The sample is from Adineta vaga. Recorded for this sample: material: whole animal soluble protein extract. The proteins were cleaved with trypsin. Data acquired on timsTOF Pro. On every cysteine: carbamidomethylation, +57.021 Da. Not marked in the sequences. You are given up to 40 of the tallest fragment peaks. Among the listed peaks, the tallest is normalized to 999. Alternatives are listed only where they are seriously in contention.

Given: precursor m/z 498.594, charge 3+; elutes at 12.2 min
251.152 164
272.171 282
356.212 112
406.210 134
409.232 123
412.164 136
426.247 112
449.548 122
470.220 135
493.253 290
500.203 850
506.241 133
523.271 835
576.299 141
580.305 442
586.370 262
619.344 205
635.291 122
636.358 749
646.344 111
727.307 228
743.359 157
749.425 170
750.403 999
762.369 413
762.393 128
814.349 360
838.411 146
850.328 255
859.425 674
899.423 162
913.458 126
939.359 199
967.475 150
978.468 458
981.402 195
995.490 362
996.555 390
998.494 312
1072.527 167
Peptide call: IHSVSGYNINHPR
Assignment confidence: very strong
Modifications: none | Formula: C65H100N22O19 | Matched intensity: 30% | Bond coverage: 7 of 12
Peak labels: y2 at 272.171, y3 at 409.232, y4 at 523.271, y5 at 636.358, y6 at 750.403, y7 at 913.458, b2 at 251.152, y4-NH3 at 506.241